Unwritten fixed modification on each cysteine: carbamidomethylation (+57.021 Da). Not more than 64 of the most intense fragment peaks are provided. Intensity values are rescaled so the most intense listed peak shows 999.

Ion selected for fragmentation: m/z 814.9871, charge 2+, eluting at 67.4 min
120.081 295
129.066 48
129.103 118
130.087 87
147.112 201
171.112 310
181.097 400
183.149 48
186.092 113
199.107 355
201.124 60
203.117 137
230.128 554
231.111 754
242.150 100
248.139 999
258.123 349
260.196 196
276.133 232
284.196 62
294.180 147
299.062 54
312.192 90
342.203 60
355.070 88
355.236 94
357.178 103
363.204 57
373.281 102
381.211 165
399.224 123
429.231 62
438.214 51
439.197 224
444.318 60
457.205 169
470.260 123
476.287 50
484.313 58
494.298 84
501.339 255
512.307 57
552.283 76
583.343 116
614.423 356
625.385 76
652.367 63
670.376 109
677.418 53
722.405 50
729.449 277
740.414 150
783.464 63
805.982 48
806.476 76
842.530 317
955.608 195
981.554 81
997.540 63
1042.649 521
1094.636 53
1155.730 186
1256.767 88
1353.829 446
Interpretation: QFPTLSLLDIGAILK (confident)
Precursor mass error: +2.9 ppm
Matched intensity: 70%
Precursor neutral mass: 1627.960 Da
Residues the ladder does not order: Q1-F2
Fragment matches:
- 147.112: y1
- 260.196: y2
- 373.281: y3
- 444.318: y4
- 501.339: y5
- 614.423: y6
- 729.449: y7
- 842.530: y8
- 955.608: y9
- 1042.649: y10
- 1155.730: y11
- 1256.767: y12
- 1353.829: y13
- 677.418: y13 2+
- 276.133: b2
- 129.103: y1-H2O
- 130.087: y1-NH3
- 484.313: y5-NH3
- 258.123: b2-H2O
- 457.205: b4-NH3
- 997.540: b9-H2O
- 248.139: a2
- 805.982: p-H2O 2+
- 806.476: p-NH3 2+
- 129.066: int. GA
- 171.112: int. IG
- 181.097: int. PT-H2O
- 199.107: int. PT
- 201.124: int. LS
- 242.150: int. IGA
- 294.180: int. PTL-H2O
- 312.192: int. PTL
- 342.203: int. LLD
- 355.236: int. IGAI
- 357.178: int. DIGA
- 399.224: int. PTLS
- 429.231: int. SLLD
- 512.307: int. PTLSL
- 120.081: F immonium

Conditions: Enzyme: trypsin. Fragmentation: HCD; instrument: Q Exactive.